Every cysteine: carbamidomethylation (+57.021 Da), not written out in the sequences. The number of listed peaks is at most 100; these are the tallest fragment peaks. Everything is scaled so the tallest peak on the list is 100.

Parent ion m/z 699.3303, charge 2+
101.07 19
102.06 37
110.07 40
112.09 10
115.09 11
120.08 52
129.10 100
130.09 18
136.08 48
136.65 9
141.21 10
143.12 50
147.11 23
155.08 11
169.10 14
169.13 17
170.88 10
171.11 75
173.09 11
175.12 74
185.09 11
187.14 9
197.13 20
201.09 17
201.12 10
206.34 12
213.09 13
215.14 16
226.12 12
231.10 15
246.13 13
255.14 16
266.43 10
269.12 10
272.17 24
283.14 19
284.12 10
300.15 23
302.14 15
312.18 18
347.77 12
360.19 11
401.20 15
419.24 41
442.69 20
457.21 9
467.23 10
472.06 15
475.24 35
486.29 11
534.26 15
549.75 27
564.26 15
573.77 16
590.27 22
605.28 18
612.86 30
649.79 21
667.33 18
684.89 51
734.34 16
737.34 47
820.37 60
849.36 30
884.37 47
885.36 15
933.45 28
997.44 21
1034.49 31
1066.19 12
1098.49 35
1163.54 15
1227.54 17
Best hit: VAETLM[Oxidation]FDYHR
Certainty: 0.99
Chemical formula: C62H92N16O19S
Calculated mass: 1396.6445 Da
Intensity explained: 57%
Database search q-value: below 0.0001
Protein: UDP-glucuronate decarboxylase (AXG93_812s1140, A0A176VXS0)
Organism: Marchantia polymorpha
Neutral mass: 1396.646 Da
Assignments:
ion	m/z
E immonium	102.06
H immonium	110.07
R-NH3 immonium	112.09
F immonium	120.08
Y immonium	136.08
a2	143.12
b2	171.11
internal AE-CO	173.09
y1	175.12
internal TL-CO	187.14
internal TL-H2O	197.13
internal AE	201.09
internal ET-H2O	213.09
internal TL	215.14
internal ET	231.10
internal AET-H2O	284.12
b3	300.15
internal AET	302.14
y2	312.18
b4	401.20
y6++	442.69
y3	475.24
y8++	549.75
y4	590.27
y10++	649.79
p-CH4SO++	667.33
y5	737.34
y6-CH4SO	820.37
y6	884.37
y7-CH4SO	933.45
y7	997.44
y8	1098.49
y9-CH4SO	1163.54
y9	1227.54

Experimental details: This one is from Marchantia polymorpha. Proteins were proteolysed with trypsin. Acquisition: HCD on Q Exactive Plus.